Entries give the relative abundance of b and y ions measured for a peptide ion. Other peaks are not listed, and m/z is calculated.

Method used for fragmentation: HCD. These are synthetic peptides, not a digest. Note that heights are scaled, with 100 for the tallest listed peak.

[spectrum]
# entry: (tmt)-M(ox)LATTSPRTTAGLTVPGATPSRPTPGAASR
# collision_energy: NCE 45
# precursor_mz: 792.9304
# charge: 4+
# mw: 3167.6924
Peak m/z	RelativeIntensity	assignment
175.119	63.0	y1+
262.151	7.0	y2+
279.653	3.0	y6++
333.188	6.0	y3+
377.206	12.0	b1+
404.225	4.0	y4+
456.754	4.0	y9++
461.247	4.0	y5+
490.290	6.0	b2+
548.797	19.0	y11++
558.299	38.0	y6+
561.327	4.0	b3+
599.320	3.0	y12++
634.839	5.0	y13++
653.355	2.0	b10++
659.347	7.0	y7+
662.374	6.0	b4+
663.350	10.0	y14++
711.876	53.0	y15++
717.385	10.0	b12++
756.400	100.0	y8+
761.410	11.0	y16++
763.422	7.0	b5+
773.927	6.0	b13++
802.766	7.0	y25+++
811.934	16.0	y17++
824.451	8.0	b14++
836.449	15.0	y26+++
837.458	3.0	b23+++
850.454	8.0	b6+
868.476	8.0	y18++
870.132	4.0	y27+++
893.811	10.0	y28+++
896.987	25.0	y19++
931.505	7.0	y29+++
932.505	21.0	y20++
969.857	5.0	b28+++
986.540	5.0	b18++
1033.553	14.0	y22++
1096.586	6.0	y11+
1103.608	4.0	b8+
1422.745	5.0	y15+
1497.798	5.0	b29++

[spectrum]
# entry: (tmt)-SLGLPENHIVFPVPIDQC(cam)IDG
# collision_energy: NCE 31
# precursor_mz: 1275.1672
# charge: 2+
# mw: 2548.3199
Peak m/z	RelativeIntensity	assignment
317.202	4.0	b1+
430.286	4.0	b2+
464.181	2.0	y4+
487.308	9.0	b3+
592.240	4.0	y5+
600.392	35.0	b4+
645.374	36.0	b10++
718.909	33.0	b11++
767.435	3.0	b12++
816.969	34.0	b13++
826.487	9.0	b6+
917.403	100.0	y8+
922.038	10.0	b15++
940.530	14.0	b7+
979.551	34.0	b16++
1016.472	2.0	y9+
1043.580	17.0	b17++
1077.589	41.0	b8+
1113.525	39.0	y10+
1123.596	29.0	b18++
1180.138	15.0	b19++
1190.673	47.0	b9+
1237.651	23.0	b20++
1260.593	39.0	y11+
1289.741	70.0	b10+
1359.661	8.0	y12+
1436.810	68.0	b11+
1632.931	61.0	b13+
1949.943	4.0	y17+
1958.095	4.0	b16+

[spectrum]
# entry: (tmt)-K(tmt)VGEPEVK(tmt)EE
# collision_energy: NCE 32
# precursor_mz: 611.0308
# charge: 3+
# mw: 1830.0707
Peak m/z	RelativeIntensity	assignment
294.218	12.0	b1++
343.752	10.0	b2++
372.263	11.0	b3++
436.784	100.0	b4++
480.266	17.0	y6++
485.310	6.0	b5++
549.832	25.0	b6++
587.428	4.0	b1+
599.366	10.0	b7++
634.361	12.0	y3+
686.497	1.0	b2+
733.429	10.0	y4+
743.518	1.0	b3+
862.472	3.0	y5+
872.561	9.0	b4+
959.525	23.0	y6+
1088.567	1.0	y7+
1098.656	2.0	b6+
1145.589	4.0	y8+
1197.724	1.0	b7+
1244.657	2.0	y9+

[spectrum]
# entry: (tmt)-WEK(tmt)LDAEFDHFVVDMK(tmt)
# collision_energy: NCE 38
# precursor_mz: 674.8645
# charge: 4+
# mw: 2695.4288
Peak m/z	RelativeIntensity	assignment
376.276	15.0	y1+
416.250	1.0	b1+
451.779	3.0	b3++
507.316	33.0	y2+
508.321	9.0	b4++
545.292	1.0	b2+
552.807	1.0	y7++
565.834	26.0	b5++
577.303	38.0	b10+++
601.353	8.0	b6++
622.343	27.0	y3+
626.326	8.0	b11+++
659.349	3.0	b12+++
665.874	22.0	b7++
721.412	31.0	y4+
730.714	2.0	b14+++
739.408	7.0	b8++
796.922	100.0	b9++
820.480	19.0	y5+
865.451	8.0	b10++
967.548	4.0	y6+